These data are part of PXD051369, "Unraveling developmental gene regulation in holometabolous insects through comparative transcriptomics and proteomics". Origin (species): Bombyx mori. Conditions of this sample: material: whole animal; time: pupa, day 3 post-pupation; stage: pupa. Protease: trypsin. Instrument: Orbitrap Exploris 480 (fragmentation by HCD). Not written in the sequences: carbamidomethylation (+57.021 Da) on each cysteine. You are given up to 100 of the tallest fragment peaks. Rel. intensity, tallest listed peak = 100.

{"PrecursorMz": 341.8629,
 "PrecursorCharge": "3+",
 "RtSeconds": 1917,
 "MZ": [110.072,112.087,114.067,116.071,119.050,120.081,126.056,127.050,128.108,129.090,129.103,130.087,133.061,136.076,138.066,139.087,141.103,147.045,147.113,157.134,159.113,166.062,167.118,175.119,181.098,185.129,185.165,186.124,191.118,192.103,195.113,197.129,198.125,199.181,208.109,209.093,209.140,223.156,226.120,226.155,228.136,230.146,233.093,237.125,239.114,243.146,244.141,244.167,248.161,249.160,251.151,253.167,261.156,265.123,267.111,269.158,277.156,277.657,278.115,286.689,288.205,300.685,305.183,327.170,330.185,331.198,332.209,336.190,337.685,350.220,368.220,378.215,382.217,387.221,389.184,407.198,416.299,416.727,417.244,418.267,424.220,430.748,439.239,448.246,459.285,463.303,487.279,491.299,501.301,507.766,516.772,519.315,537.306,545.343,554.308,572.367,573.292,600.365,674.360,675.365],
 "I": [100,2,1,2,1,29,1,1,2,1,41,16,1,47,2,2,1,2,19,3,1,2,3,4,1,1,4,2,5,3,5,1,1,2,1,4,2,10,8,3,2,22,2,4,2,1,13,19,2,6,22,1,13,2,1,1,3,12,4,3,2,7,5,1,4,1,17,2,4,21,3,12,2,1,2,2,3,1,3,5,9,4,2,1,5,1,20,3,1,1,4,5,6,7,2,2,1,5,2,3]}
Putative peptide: HLVHLYNK, very strong, 99%
Modified residues: none; Elemental formula: C48H74N14O11; Precursor mass error: +0.7 ppm; Bond coverage: 6 of 7; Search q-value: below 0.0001; Measured neutral mass: 1022.567 Da; Residues the ladder does not order: H1-L2
Assigned peaks: 147.113 y1, 261.156 y2, 424.220 y3, 537.306 y4, 269.158 y4^2+, 674.360 y5, 337.685 y5^2+, 387.221 y6^2+, 251.151 b2, 350.220 b3, 487.279 b4, 244.141 b4^2+, 600.365 b5, 300.685 b5^2+, 382.217 b6^2+, 439.239 b7^2+, 129.103 y1-18, 130.087 y1-17, 243.146 y2-18, 407.198 y3-17, 332.209 b3-18, 223.156 a2, 459.285 a4, 572.367 a5, 336.190 precursor-17^3+, 249.160 int LY-28, 277.156 int LY, 278.115 int YN, 463.303 int LVHL, 110.072 H immonium, 136.076 Y immonium